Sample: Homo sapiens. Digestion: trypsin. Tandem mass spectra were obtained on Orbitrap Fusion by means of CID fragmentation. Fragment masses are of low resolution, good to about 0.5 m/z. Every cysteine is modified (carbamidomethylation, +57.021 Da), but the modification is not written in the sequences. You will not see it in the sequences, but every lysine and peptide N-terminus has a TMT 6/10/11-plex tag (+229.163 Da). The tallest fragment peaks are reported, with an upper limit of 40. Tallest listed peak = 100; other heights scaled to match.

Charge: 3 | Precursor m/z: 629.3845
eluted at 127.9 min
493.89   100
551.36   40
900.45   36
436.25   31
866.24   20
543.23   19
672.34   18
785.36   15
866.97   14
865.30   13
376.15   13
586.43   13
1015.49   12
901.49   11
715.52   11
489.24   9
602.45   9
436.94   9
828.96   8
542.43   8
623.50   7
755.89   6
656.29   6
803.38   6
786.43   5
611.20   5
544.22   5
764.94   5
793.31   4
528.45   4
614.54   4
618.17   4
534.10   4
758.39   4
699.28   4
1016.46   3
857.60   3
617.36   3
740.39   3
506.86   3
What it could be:
- ALELEN[+0.9840]DRLLLK - almost certain
PTMs: deamidation on N6
Molecular formula: C79[13C]8H150N18[15N]2O25
Calculated monoisotopic mass: 1885.1290 Da
Error: +1.4 ppm
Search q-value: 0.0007
From protein: Lamin-B2 (LMNB2, Q03252)
Residues: 66-77
Stretches of unproven order: L2-E3
Ion assignments: 376.15 -> y1 | 489.24 -> y2 | 602.45 -> y3 | 715.52 -> y4 | 436.25 -> y5++ | 493.89 -> y6++ | 551.36 -> y7++ | 672.34 -> y9++ | 793.31 -> y11++ | 543.23 -> b3 | 656.29 -> b4 | 785.36 -> b5 | 900.45 -> b6 | 1015.49 -> b7 | 586.43 -> b8++ | 699.28 -> b10++ | 755.89 -> b11++ | 542.43 -> y7-H2O++ | 544.22 -> b3 isotope | 786.43 -> b5 isotope | 901.49 -> b6 isotope | 1016.46 -> b7 isotope